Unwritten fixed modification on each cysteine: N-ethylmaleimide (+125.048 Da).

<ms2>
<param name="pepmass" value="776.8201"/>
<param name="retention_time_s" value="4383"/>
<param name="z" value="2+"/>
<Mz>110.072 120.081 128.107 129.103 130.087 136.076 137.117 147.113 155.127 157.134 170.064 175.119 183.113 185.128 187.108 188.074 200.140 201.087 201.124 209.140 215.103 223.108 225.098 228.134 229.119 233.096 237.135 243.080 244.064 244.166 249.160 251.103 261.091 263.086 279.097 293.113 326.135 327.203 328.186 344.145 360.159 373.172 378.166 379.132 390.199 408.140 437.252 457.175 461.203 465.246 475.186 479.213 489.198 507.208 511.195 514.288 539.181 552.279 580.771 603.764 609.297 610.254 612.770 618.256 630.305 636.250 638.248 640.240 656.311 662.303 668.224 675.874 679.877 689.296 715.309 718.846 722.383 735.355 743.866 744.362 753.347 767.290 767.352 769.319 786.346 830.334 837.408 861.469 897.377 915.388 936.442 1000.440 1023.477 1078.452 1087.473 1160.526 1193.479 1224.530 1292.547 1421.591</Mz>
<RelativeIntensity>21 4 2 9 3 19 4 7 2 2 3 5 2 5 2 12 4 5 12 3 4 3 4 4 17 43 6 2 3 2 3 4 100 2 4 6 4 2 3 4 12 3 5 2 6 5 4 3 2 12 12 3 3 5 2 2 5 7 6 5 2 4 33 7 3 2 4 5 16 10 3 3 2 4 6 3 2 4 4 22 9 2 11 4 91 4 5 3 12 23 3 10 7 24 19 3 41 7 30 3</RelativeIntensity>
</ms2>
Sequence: MEVDYEPACNEK
Est. probability: 0.99
Could also be: nothing close
Mods: only the fixed ones
Precursor error: +2.3 ppm
Explained intensity: 58%
Bond coverage: 10 of 11
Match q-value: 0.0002
Protein match: GH11341p (Rpn5, Q9V3Z4)
Neutral mass: 1551.626 Da
Order not shown by the fragments: N10-E11
Peak assignments:
- b2, 261.091
- y6, 786.346
- a2, 233.096
- y9, 1193.479
- y10, 1292.547
- y8, 1078.452
- y7, 915.388
- Imm-Y, 136.076
- b4, 475.186
- y7-H2O, 897.377
- b3, 360.159
- y1-H2O, 129.103
- y4, 618.256
- y1, 147.113
- internal YE, 293.113
- y3, 390.199
- internal PACNE, 640.240
- internal DYE, 408.140
- internal EVDY, 507.208
- internal VDY, 378.166
- internal EVD, 344.145
- y5, 689.296
- internal DY-CO, 251.103
- a5, 610.254
- y6-NH3, 769.319
- internal DY, 279.097
- b5, 638.248
- internal VD, 215.103
- internal EVD-H2O, 326.135
- y11, 1421.591
- y1-NH3, 130.087
- b4-H2O, 457.175
- y3-NH3, 373.172
- internal PACN, 511.195
- internal YEPA, 461.203
- internal VD-CO, 187.108
- b6, 767.290
- b2-H2O, 243.080
Likely interfering peptide: DIVHSGLDYTM[+15.9949]ER [z=2] - y1 175.119, b2 229.119, b3 328.186, b4 465.246, b5 552.279, b6 609.297, y5 715.309, b7 722.383, y6 830.334, b8 837.408, y8 1000.440, y9 1087.473, y10 1224.530

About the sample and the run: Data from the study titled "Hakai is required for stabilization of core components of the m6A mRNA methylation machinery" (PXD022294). Species: Drosophila melanogaster. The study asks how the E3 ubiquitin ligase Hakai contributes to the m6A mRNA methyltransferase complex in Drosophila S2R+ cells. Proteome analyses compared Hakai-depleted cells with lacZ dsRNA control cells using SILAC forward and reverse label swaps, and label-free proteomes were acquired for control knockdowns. Sample conditions: strain: S2R+; material: cells; silac mix: Hakai knockdown (heavy) vs lacZ control knockdown (light), forward. Digestion enzyme: trypsin. Note that the data were acquired on Q Exactive Plus with HCD fragmentation.